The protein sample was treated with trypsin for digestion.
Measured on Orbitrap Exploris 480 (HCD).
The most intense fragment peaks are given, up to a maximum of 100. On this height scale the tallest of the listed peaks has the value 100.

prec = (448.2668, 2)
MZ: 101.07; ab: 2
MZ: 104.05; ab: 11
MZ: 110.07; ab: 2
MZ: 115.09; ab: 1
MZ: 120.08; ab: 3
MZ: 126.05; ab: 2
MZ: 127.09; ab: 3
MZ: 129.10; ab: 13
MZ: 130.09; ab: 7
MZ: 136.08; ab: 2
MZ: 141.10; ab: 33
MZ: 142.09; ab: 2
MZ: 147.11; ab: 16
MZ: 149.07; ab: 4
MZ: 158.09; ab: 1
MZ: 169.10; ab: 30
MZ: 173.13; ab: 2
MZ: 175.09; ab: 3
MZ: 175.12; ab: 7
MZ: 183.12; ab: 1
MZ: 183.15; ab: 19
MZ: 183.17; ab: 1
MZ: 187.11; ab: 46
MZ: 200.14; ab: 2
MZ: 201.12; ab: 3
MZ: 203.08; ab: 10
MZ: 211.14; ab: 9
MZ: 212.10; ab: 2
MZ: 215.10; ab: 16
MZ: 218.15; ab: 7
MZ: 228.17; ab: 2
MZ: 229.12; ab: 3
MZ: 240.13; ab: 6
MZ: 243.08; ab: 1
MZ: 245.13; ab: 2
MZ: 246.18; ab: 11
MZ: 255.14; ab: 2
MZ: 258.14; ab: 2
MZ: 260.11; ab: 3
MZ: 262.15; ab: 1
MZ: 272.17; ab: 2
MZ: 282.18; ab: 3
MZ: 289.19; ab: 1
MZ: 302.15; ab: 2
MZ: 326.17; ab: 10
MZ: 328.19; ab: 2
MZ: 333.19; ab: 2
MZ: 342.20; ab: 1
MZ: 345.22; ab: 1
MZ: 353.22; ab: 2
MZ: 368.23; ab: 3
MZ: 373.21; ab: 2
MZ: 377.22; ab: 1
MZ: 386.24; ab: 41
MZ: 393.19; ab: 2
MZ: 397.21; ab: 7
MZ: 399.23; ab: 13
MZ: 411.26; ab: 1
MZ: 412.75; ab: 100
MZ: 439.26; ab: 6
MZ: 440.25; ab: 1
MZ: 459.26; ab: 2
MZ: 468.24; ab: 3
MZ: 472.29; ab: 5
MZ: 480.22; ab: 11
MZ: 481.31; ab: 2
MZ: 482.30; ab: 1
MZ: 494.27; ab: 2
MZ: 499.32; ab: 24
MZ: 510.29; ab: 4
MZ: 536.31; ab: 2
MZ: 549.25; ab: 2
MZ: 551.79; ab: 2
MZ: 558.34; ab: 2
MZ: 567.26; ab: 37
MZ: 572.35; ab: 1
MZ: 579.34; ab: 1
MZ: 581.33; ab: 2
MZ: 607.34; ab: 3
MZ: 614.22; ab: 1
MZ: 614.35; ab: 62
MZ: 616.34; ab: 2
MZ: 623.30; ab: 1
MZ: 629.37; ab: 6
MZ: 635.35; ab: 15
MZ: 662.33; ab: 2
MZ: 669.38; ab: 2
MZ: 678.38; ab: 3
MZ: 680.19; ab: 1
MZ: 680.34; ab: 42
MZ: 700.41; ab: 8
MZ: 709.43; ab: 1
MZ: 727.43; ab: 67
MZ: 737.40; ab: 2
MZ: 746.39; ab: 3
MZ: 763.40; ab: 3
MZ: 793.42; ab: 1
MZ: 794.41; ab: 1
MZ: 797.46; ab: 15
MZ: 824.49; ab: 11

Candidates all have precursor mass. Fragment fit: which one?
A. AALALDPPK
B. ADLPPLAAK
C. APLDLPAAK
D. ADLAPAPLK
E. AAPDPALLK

Answer: C, APLDLPAAK.

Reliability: 99%
Annotation:
- y1-H2O, 129.10
- y1-NH3, 130.09
- a2, 141.10
- y1, 147.11
- b2, 169.10
- int PL-CO, 183.15
- y2-H2O, 200.14
- y2-NH3, 201.12
- int PL, 211.14
- y2, 218.15
- int LD, 229.12
- int PAA, 240.13
- b3, 282.18
- y3, 289.19
- int PLD, 326.17
- int LDL, 342.20
- int LPAA, 353.22
- y4-H2O, 368.23
- y4, 386.24
- b4, 397.21
- y8^2, 412.75
- parent-H2O^2, 439.26
- y5, 499.32
- b5, 510.29
- int PLDLP, 536.31
- b6, 607.34
- y6, 614.35
- b7, 678.38
- y7-H2O, 709.43
- y7, 727.43
- y8, 824.49